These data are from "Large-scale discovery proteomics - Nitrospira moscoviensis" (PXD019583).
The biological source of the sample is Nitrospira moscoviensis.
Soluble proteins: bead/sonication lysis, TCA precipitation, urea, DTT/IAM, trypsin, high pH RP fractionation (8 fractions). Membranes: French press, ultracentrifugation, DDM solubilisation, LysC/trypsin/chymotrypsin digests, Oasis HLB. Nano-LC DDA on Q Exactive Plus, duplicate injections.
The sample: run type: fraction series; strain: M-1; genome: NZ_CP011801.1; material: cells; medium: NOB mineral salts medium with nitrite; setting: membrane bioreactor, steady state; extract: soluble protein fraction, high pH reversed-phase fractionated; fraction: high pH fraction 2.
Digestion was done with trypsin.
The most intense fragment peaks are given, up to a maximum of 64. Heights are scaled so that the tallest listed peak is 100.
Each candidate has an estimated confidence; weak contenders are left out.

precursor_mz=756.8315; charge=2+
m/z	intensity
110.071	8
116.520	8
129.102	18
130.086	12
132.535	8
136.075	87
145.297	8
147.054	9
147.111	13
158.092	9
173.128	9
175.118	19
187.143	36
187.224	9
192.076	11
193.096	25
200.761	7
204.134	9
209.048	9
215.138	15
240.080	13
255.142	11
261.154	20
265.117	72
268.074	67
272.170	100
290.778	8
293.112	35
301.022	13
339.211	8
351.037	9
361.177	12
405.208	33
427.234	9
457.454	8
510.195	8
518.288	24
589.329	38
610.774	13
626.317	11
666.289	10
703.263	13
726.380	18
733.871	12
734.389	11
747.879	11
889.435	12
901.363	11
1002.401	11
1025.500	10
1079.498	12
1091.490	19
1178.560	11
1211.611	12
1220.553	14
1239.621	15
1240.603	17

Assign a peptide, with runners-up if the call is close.
YEESDYHAIGSGGK (firm)

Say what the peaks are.
m/z 147.111: y1
m/z 204.134: y2
m/z 261.154: y3
m/z 405.208: y5
m/z 518.288: y6
m/z 589.329: y7
m/z 726.380: y8
m/z 889.435: y9
m/z 1091.490: y11
m/z 1220.553: y12
m/z 610.774: y12^2
m/z 293.112: b2
m/z 129.102: y1-18
m/z 130.086: y1-17
m/z 666.289: y13-18^2
m/z 265.117: a2
m/z 110.071: imm(H)
m/z 136.075: imm(Y)

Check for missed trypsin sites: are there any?
Zero.

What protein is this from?
Proteasome subunit beta (prcB, A0A0K2GG69), residues 180 to 193.